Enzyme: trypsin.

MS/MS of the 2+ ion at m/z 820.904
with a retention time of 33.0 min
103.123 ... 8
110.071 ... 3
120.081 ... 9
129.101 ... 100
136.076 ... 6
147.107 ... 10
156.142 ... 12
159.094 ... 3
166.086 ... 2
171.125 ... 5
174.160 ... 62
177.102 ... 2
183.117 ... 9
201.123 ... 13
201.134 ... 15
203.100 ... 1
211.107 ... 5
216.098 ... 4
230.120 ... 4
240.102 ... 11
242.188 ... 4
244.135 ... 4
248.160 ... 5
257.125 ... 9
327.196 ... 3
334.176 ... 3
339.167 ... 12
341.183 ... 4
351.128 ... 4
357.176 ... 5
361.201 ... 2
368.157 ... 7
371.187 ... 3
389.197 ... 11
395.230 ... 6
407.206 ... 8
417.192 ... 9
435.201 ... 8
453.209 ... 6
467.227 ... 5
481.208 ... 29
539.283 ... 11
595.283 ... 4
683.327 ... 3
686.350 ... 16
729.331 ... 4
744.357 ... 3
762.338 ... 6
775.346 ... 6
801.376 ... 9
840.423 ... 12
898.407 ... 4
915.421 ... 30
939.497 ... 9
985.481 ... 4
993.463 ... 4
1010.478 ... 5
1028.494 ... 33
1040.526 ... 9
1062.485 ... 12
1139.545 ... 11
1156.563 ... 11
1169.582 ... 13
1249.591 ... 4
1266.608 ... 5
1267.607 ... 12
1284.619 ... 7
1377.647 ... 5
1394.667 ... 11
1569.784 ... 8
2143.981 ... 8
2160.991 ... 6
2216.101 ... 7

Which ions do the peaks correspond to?
248.160 [y(2)], 395.230 [y(3)], 539.283 [y(5)], 686.350 [y(6)], 801.376 [y(7)], 915.421 [y(8)], 1028.494 [y(9)], 1156.563 [y(10)], 1284.619 [y(11)], 357.176 [b(3)], 840.423 [b(7)], 129.101 [y(1)-H2O], 1139.545 [y(10)-NH3], 1266.608 [y(11)-H2O], 1267.607 [y(11)-NH3], 1394.667 [y(12)-H2O], 211.107 [b(2)-H2O], 339.167 [b(3)-H2O], 467.227 [b(4)-H2O], 595.283 [b(5)-H2O], 201.123 [a(2)], 120.081 [imm. F]

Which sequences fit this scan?
EVQQQINDFGSFTK
Match probability: 90%

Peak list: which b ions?
b3 and b7.